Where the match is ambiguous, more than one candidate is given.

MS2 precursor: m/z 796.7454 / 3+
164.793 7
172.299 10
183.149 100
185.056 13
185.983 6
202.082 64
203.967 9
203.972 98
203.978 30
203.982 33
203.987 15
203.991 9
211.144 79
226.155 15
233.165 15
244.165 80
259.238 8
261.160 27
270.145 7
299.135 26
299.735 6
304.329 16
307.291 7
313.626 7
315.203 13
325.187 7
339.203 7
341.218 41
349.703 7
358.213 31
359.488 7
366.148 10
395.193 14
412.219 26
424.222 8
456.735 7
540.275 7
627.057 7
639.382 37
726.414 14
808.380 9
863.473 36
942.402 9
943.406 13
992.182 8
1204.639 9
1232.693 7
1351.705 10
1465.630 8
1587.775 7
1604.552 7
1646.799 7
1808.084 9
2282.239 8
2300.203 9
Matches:
* SNPLFLYMAFQNVHSPVQAPK	99%
Modifications: none
Chemical formula: C111H166N28O29S
Calculated monoisotopic mass: 2387.2096 Da
Mass error: +2.0 ppm
Cleavages seen: 10 of 20
Observed mass: 2387.214 Da
Peaks accounted for: 244.17 -> y2; 315.20 -> y3; 639.38 -> y6; 726.41 -> y7; 863.47 -> y8; 1204.64 -> y11; 1351.71 -> y12; 202.08 -> b2; 299.14 -> b3; 412.22 -> b4; 226.16 -> y2-H2O; 185.06 -> b2-NH3; 395.19 -> b4-NH3; 325.19 -> internal NPL; 358.21 -> internal PLF; 366.15 -> internal YMA; 424.22 -> internal FLY

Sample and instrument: Digestion was done with trypsin. Spectra from Q Exactive.